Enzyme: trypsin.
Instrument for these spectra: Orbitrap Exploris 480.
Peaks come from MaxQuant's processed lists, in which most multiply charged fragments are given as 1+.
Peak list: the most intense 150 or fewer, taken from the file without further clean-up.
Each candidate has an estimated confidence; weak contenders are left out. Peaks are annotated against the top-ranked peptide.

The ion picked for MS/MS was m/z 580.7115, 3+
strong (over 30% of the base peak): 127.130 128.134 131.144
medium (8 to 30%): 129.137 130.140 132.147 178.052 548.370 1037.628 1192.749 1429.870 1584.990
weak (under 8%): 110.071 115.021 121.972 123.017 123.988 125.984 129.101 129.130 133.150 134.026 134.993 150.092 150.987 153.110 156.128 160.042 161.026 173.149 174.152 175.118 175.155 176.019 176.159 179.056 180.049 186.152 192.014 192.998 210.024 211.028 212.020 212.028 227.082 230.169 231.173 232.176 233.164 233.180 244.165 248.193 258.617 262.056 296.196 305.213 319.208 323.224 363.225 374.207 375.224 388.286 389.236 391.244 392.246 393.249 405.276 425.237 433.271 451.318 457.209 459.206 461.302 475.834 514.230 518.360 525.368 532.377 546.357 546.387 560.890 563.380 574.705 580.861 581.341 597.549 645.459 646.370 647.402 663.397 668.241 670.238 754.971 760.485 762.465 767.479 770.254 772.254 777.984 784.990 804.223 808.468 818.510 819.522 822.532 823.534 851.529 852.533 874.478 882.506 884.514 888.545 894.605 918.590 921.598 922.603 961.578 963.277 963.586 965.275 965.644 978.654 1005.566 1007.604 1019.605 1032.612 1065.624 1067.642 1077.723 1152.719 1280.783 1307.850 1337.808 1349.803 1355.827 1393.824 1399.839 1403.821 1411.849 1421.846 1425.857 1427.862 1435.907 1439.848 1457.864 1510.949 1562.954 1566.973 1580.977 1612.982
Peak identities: 128.134: tag reporter, 127.130: tag reporter, 131.144: tag reporter, 129.137: tag reporter, 130.140: tag reporter, 548.370: y2+, 132.147: tag reporter, 1192.749: b5+, 433.271: b1+, 305.213: tag ion, 978.654: b3+, 546.357: b2+, 451.318: y1+, 663.397: y3+, 760.485: internal LK[+304.2071]VD, 1307.850: y6+, 1077.723: b4+, 762.465: y4+, 647.402: internal K[+304.2071]VD, 405.276: a1+, 518.360: a2+, 129.130: tag reporter, 574.705: p-H2O+++, 645.459: internal LK[+304.2071]V, 646.370: y3-NH3+, 133.150: tag reporter
Likeliest peptide: [+304.2071]-QLK[+304.2071]VDPK[+304.2071] - 98%
Formula: C61[13C]21H141N13[15N]6O20; Precursor mass error: -0.0 ppm; Matched intensity: 69%; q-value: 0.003; Observed mass: 1739.113 Da; Stretches of unproven order: none